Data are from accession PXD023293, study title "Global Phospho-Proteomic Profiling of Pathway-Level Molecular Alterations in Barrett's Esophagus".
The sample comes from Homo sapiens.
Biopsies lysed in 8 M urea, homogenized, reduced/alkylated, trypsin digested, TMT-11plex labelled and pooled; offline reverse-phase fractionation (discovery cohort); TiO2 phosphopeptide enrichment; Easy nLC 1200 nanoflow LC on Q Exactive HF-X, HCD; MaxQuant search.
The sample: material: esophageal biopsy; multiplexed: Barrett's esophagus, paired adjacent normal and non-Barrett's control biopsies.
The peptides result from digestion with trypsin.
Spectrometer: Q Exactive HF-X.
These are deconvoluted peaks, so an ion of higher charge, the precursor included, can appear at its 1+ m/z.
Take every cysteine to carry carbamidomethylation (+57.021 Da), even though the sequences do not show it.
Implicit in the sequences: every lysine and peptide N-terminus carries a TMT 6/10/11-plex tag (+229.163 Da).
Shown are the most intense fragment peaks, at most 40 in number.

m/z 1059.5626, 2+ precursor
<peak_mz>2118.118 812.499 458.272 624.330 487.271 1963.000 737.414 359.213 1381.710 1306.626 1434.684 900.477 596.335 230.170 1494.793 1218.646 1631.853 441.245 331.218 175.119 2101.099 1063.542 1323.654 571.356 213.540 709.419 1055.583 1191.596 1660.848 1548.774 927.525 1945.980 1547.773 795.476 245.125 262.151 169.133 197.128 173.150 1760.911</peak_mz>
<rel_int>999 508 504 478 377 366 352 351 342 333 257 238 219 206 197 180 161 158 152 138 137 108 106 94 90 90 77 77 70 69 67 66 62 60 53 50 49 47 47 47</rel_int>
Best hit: EQHLYYQDQLLPVSR
Match probability: 99%
Modifications: only the fixed ones; Elemental formula: C93[13C]4H149N24[15N]O28; Calculated monoisotopic mass: 2117.1108 Da; Bonds covered: 13 of 14; Observed mass: 2117.111 Da; Stretches of unproven order: P12-V13
Marked peaks:
175.119 → y1
262.151 → y2
458.272 → y4
571.356 → y5
812.499 → y7
927.525 → y8
1055.583 → y9
1218.646 → y10
1381.710 → y11
1494.793 → y12
1631.853 → y13
359.213 → b1
487.271 → b2
624.330 → b3
737.414 → b4
900.477 → b5
1063.542 → b6
1191.596 → b7
1306.626 → b8
1434.684 → b9
1547.773 → b10
1660.848 → b11
245.125 → y2-NH3
441.245 → y4-NH3
795.476 → y7-NH3
331.218 → a1
596.335 → a3
709.419 → a4
2118.118 → parent
169.133 → PV-CO internal
197.128 → PV internal
230.170 → tag ion
1548.774 → b10 isotope